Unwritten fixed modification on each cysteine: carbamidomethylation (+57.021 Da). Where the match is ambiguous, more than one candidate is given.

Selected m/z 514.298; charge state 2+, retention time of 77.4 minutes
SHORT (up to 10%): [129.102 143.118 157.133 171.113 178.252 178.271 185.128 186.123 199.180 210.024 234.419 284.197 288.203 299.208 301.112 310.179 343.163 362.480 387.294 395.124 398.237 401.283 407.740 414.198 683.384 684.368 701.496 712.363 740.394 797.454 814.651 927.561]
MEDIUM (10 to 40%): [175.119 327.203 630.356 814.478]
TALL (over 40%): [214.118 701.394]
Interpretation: [+43.0058]-GLLADNLIR
Chance of being right: 0.85
Modifications: carbamylation on the N-terminus
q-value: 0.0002
Measured neutral mass: 1026.581 Da
Annotation:
175.119 y1
288.203 y2
401.283 y3
630.356 y5
701.394 y6
814.478 y7
407.740 y7++
927.561 y8
214.118 b2
327.203 b3
398.237 b4
740.394 b7
683.384 y6-H2O
684.368 y6-NH3
797.454 y7-NH3
186.123 a2
299.208 a3
157.133 LA-CO internal
185.128 LA internal
301.112 ADN internal
343.163 DNL internal
414.198 LADN internal

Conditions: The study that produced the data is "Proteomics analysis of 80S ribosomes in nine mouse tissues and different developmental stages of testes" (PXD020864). Source species: Mus musculus. Experimental condition: material: kidney; time: adult; extract: 80S ribosome (monosome) proteins. Protein cleavage by trypsin. Run on Orbitrap Fusion Lumos, fragmented with HCD.